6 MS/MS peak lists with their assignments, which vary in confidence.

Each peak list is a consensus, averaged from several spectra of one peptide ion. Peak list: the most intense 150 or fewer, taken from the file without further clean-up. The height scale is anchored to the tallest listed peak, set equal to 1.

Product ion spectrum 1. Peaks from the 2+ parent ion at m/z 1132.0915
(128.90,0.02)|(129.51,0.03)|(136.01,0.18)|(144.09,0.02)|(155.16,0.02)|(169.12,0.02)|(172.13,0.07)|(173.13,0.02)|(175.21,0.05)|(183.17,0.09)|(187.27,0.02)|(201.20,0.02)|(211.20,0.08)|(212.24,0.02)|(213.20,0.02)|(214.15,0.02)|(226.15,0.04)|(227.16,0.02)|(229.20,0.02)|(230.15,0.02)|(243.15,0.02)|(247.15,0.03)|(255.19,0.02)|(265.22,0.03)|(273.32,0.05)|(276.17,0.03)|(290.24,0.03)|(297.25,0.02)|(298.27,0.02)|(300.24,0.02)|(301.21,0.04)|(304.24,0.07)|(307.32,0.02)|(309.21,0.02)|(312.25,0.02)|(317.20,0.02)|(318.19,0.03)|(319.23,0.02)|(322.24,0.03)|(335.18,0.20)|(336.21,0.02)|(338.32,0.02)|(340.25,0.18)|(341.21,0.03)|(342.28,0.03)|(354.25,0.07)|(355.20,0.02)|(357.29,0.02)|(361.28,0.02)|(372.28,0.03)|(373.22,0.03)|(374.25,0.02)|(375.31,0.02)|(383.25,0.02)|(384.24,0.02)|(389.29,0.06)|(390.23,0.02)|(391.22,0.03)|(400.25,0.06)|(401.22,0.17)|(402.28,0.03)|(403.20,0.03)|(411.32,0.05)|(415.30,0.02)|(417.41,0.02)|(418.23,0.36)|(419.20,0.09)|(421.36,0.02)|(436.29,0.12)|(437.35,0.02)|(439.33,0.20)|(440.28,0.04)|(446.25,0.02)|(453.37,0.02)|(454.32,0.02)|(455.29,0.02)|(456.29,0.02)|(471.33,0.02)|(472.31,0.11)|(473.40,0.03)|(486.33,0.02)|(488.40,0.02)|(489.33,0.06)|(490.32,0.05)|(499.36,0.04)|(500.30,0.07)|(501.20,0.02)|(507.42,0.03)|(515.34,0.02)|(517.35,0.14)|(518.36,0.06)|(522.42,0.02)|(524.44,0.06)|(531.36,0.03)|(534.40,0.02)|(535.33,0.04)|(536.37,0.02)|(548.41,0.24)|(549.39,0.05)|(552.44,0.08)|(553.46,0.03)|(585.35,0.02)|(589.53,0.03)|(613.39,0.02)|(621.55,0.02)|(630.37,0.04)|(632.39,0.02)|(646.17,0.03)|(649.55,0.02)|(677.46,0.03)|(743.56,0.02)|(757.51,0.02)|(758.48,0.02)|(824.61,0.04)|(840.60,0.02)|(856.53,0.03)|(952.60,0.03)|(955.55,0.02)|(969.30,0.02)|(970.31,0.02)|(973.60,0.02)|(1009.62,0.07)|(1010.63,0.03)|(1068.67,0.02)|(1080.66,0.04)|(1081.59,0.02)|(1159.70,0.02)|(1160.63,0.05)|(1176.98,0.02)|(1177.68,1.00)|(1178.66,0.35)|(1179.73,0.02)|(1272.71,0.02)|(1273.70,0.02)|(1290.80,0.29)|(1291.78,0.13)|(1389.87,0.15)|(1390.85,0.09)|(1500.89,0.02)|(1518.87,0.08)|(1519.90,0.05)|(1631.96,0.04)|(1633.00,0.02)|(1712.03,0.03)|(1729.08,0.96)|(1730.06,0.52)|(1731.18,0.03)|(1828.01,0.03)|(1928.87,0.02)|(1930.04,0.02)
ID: NGYTVPLEVLPAGQFEPLYR - 0.99
Labelled peaks: 136.01: imm(Y), 155.16: b2-NH3, 172.13: b2, 175.21: y1, 317.20: b3-H2O, 318.19: b3-NH3, 335.18: b3, 338.32: y2, 418.23: b4-H2O, 436.29: b4, 437.35: b4 isotope, 507.42: a5, 517.35: b5-H2O, 531.36: y4-NH3, 535.33: b5, 536.37: b5 isotope, 548.41: y4, 549.39: y4 isotope, 589.53: y10++, 677.46: y5, 824.61: y6, 856.53: b8-H2O, 952.60: y7, 955.55: b9-H2O, 1009.62: y8, 1010.63: y8 isotope, 1080.66: y9, 1081.59: y9 isotope, 1159.70: y10-H2O, 1160.63: y10-NH3, 1177.68: y10, 1178.66: y10 isotope, 1290.80: y11, 1291.78: y11 isotope, 1389.87: y12, 1390.85: y12 isotope, 1518.87: y13, 1519.90: y13 isotope, 1631.96: y14, 1633.00: y14 isotope, 1712.03: y15-NH3, 1729.08: y15, 1730.06: y15 isotope, 1828.01: y16

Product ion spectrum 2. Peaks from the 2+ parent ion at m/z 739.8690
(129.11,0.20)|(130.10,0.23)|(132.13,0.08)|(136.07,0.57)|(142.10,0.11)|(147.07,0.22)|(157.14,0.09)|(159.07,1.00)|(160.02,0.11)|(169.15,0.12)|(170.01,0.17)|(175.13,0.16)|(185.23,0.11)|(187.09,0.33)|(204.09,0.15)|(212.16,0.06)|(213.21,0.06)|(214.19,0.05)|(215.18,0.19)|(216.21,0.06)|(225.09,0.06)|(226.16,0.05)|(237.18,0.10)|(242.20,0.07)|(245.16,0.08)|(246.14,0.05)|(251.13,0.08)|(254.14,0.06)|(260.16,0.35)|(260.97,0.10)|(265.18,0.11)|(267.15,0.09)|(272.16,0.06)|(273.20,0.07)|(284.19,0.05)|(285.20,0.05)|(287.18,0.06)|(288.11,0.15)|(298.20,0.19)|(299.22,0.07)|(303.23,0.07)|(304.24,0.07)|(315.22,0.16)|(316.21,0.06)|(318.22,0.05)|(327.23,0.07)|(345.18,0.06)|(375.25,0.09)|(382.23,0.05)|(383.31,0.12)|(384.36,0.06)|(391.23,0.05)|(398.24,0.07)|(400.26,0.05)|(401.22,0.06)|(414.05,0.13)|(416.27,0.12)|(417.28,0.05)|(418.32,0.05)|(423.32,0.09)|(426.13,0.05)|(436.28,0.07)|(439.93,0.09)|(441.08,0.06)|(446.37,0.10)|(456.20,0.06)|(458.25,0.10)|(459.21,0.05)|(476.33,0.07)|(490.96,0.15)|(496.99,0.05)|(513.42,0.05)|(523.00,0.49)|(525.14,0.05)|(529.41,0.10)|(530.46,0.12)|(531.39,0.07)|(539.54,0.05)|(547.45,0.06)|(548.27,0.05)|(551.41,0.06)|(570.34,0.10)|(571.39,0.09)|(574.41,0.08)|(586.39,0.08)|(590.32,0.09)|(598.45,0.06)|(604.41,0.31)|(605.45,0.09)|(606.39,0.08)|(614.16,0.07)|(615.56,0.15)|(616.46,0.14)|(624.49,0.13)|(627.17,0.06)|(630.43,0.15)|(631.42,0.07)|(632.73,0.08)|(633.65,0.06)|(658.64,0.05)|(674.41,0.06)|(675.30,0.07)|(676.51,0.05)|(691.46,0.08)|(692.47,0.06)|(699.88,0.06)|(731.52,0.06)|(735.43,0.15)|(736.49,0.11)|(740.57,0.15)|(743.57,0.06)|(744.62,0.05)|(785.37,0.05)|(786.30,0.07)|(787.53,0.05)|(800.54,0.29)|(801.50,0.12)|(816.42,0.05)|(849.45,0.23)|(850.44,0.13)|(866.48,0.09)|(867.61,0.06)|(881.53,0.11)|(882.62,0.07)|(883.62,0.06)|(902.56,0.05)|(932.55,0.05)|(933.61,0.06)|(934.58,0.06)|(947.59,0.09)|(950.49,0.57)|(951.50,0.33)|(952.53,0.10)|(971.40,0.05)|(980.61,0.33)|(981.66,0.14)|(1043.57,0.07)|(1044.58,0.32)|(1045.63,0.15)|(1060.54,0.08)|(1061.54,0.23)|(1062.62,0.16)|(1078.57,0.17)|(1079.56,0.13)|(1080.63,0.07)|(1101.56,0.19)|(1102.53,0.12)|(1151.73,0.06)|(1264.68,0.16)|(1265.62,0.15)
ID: LTWQTNMGTADIK - 0.99
Labelled peaks: 129.11: y1-H2O, 130.10: y1-NH3, 147.07: y1, 159.07: imm(W), 187.09: a2, 215.18: b2, 242.20: y2-H2O, 260.16: y2, 375.25: y3, 383.31: b3-H2O, 401.22: b3, 446.37: y4, 529.41: b4, 547.45: y5, 586.39: y6-H2O, 604.41: y6, 605.45: y6 isotope, 630.43: b5, 631.42: b5 isotope, 735.43: y7, 849.45: y8, 850.44: y8 isotope, 950.49: y9, 951.50: y9 isotope, 1060.54: y10-H2O, 1061.54: y10-NH3, 1062.62: y10-NH3 isotope, 1078.57: y10, 1079.56: y10 isotope, 1264.68: y11, 1265.62: y11 isotope

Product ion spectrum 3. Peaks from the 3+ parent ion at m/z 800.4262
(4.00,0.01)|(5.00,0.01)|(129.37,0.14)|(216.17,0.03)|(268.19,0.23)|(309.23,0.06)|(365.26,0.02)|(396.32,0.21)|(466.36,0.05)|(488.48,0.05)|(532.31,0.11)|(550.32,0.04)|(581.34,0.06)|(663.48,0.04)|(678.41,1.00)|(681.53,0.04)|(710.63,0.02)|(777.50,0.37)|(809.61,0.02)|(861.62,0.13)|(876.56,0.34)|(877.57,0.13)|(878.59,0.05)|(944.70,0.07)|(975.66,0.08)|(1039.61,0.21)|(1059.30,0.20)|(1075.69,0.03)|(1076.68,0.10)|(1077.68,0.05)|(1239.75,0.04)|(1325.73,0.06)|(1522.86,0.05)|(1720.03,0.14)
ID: NGIPIGKPTPVANTYVVPSSMEK - 0.90
Labelled peaks: 268.19: b3-NH3, 365.26: b4-NH3, 488.48: b10++, 581.34: y5, 678.41: y6, 777.50: y7 or b8, 861.62: b17++ or b9-NH3, 876.56: y8, 877.57: y8 isotope, 975.66: b10, 1039.61: y9, 1325.73: y12, 1720.03: y16

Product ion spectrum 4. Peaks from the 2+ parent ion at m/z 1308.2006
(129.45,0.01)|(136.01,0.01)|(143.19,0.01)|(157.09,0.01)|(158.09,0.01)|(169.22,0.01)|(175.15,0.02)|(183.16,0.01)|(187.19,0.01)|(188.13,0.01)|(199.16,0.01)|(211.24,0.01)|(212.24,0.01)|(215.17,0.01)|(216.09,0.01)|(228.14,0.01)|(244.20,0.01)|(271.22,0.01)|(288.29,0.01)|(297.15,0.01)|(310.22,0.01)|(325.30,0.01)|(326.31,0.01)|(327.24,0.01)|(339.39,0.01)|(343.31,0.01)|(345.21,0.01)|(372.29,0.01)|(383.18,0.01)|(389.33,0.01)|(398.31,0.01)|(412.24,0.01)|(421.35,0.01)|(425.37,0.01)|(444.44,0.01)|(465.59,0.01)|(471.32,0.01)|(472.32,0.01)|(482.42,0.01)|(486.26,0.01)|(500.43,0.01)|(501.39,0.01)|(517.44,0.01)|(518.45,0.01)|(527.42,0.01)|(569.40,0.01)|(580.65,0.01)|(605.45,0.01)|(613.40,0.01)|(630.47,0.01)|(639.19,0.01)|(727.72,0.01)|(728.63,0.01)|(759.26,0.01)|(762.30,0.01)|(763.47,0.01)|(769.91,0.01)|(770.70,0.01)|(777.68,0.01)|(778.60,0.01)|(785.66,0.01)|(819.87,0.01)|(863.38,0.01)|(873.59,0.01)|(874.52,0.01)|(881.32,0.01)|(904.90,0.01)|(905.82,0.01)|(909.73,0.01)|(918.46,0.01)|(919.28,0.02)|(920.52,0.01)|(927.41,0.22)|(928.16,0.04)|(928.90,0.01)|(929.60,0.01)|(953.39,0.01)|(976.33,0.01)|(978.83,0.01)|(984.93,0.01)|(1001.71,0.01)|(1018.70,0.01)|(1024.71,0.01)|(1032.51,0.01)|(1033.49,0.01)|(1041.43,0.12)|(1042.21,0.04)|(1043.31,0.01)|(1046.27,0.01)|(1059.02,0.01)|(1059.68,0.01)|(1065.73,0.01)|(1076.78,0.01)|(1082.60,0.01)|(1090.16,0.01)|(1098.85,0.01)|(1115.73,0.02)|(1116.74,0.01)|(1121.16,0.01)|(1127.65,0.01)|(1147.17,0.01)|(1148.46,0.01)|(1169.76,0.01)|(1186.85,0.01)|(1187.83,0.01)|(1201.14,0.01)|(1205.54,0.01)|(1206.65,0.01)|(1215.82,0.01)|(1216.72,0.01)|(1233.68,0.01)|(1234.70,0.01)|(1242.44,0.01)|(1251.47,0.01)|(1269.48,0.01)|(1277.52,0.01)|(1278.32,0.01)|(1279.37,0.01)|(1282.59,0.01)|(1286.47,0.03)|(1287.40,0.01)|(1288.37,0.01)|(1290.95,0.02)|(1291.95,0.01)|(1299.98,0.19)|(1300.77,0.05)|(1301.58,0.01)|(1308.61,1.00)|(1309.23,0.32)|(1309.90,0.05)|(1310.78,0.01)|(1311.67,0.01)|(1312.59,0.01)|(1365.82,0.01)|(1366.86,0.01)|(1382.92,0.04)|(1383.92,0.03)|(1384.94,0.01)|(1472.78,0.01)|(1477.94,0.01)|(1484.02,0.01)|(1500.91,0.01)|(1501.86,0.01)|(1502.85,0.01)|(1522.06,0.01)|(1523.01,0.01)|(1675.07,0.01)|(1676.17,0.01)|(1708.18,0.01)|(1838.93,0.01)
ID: NTFGDLDQSVRPVAPLQFLQTLR - 0.99
Labelled peaks: 157.09: y1-H2O, 158.09: y1-NH3, 175.15: y1, 288.29: y2, 389.33: y3, 517.44: y4, 630.47: y5, 777.68: y6, 778.60: y6 isotope, 927.41: y16++, 1041.43: y18++, 1115.73: y9, 1116.74: y9 isotope, 1186.85: y10, 1187.83: y10 isotope, 1233.68: b11, 1234.70: b11 isotope, 1382.92: y12, 1383.92: y12 isotope, 1500.91: b14, 1522.06: y13-NH3, 1523.01: y13-NH3 isotope

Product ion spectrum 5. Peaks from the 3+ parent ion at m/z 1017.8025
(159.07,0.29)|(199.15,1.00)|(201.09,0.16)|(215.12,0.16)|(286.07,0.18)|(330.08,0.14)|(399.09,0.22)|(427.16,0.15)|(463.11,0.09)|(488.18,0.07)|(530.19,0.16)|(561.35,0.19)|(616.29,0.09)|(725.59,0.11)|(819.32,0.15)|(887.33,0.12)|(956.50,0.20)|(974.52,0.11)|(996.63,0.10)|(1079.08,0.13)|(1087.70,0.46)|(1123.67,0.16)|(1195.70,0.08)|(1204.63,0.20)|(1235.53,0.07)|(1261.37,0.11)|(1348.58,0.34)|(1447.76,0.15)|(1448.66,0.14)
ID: LIESSLM[Oxidation]SPSEINWVN[Deamidated]DYHEEVWEK - 0.45; or LIESSLM[Oxidation]SPSEIN[Deamidated]WVNDYHEEVWEK - 0.45
Positional isomers that this scan does not fully resolve.
Labelled peaks (best match): 159.07: imm(W), 199.15: a2, 488.18: b9++, 530.19: b5, 561.35: y4, 819.32: y6, 956.50: y7, 974.52: b9, 1079.08: y17-H2O++, 1087.70: y17++, 1261.37: y20++, 1348.58: y22++, 1448.66: y11

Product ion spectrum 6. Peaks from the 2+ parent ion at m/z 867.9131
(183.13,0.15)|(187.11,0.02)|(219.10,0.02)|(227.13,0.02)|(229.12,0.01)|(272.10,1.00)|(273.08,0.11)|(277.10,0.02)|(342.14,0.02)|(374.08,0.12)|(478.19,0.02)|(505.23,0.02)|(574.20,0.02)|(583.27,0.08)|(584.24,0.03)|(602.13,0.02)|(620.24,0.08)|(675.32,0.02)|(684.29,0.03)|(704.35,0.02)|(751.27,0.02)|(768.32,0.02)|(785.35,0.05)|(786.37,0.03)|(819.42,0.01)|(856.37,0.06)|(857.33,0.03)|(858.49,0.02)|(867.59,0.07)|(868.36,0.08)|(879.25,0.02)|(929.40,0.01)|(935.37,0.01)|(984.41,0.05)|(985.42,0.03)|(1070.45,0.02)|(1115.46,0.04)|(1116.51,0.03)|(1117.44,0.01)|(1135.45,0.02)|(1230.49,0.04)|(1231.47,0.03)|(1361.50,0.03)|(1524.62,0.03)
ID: PLYMDMQATTPVDPR - 0.99
Labelled peaks: 183.13: a2, 272.10: y2, 374.08: b3, 583.27: y5, 584.24: y5 isotope, 602.13: b5-H2O, 620.24: b5, 684.29: y6, 751.27: b6, 768.32: y7-NH3, 785.35: y7, 786.37: y7 isotope, 856.37: y8, 857.33: y8 isotope, 879.25: b7, 984.41: y9, 985.42: y9 isotope, 1115.46: y10, 1116.51: y10 isotope, 1135.45: b10-NH3, 1230.49: y11, 1361.50: y12, 1524.62: y13

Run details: The sample derives from Zea mays. Fragment ions were generated by HCD. Fragment m/z values are accurate only to about 0.5.